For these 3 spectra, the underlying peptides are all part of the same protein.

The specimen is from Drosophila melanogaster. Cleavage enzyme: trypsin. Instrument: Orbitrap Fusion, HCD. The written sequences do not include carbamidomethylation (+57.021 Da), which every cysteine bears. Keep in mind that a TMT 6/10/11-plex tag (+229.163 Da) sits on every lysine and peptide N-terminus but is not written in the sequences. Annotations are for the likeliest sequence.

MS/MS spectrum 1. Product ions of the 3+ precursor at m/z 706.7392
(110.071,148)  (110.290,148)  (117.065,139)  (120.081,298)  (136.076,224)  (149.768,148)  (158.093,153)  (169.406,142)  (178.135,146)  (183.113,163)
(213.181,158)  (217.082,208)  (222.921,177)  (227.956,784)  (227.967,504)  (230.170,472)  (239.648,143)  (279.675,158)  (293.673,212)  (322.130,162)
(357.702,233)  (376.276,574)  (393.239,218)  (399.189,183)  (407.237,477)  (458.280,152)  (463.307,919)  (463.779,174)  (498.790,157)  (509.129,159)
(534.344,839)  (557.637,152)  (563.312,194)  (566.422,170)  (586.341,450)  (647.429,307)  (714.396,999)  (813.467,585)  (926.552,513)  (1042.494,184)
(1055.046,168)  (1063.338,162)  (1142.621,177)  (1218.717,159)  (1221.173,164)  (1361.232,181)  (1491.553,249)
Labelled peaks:
y1 +K	376.276
y2 +S	463.307
y3 +A	534.344
y4 +I	647.429
b2 +EV	458.280
b3 +Q	586.341
b4 +Q	714.396
b5 +V	813.467
b6 +I	926.552
b8 +SE	1142.621
int(SE)	217.082
tag ion	230.170
Top candidate: EVQQVISEVTEIASK
Assignment confidence: 99%

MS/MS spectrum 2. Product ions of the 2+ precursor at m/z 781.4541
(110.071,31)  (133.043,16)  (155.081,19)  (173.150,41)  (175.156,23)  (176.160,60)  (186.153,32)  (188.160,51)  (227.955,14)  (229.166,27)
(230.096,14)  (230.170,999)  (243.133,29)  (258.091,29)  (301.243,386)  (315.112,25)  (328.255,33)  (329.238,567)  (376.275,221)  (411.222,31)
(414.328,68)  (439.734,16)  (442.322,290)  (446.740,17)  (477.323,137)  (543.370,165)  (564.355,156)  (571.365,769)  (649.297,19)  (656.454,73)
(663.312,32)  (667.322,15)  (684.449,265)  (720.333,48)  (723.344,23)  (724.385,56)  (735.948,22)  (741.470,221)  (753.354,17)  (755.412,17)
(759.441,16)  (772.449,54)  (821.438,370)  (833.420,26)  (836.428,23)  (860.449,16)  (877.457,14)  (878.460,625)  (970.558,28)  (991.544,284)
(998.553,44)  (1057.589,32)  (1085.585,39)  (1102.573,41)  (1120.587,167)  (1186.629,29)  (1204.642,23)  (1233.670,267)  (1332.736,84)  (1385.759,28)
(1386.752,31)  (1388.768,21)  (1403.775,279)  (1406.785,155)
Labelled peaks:
y1 +K	376.275
y2 +T	477.323
y3 +S	564.355
y4 +C	724.385
y5 +P	821.438
y5++	411.222
y6 +G	878.460
y6++	439.734
y7 +L	991.544
y8 +E	1120.587
y9 +L	1233.670
b1 +V	329.238
b2 +L	442.322
b3 +E	571.365
b4 +L	684.449
b5 +G	741.470
b7 +PC	998.553
b8 +S	1085.585
b9 +T	1186.629
y6-H2O	860.449
y8-H2O	1102.573
a1	301.243
a2	414.328
a3	543.370
a4	656.454
a7	970.558
a8	1057.589
prec-H2O++	772.449
int(GP)	155.081
int(PC-CO)	230.096
int(LE)	243.133
int(PC)	258.091
int(GPC)	315.112
imm. C(cam)	133.043
tag ion	230.170
Top candidate: VLELGPCSTK
Assignment confidence: 99%

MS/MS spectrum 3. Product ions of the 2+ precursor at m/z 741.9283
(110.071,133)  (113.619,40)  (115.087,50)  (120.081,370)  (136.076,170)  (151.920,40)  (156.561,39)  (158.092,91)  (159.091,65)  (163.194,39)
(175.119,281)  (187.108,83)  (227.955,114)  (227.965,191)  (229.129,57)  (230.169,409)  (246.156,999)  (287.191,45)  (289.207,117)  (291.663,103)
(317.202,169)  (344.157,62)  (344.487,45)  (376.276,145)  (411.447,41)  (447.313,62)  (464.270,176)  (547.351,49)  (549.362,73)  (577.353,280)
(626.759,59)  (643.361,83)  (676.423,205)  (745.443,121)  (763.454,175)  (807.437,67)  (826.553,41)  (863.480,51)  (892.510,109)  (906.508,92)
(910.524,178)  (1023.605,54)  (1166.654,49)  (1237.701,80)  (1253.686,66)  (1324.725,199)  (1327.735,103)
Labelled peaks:
y1 +R	175.119
y2 +A	246.156
y7	807.437
y8 +V	906.508
y10 +FL	1166.654
b1 +S	317.202
b2 +F	464.270
b3 +L	577.353
b4 +V	676.423
b5 +S	763.454
b6 +F	910.524
b7 +L	1023.605
b9 +VD	1237.701
y1-NH3	158.092
y2-NH3	229.129
y3-NH3	344.157
b5-H2O	745.443
b6-H2O	892.510
a1	289.207
a3	549.362
int(VS)	187.108
imm. F	120.081
tag ion	230.169
Top candidate: SFLVSFLVDAR
Assignment confidence: 99%

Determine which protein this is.
Ankyrin 2, isoform U (Ank2, M9MRX4).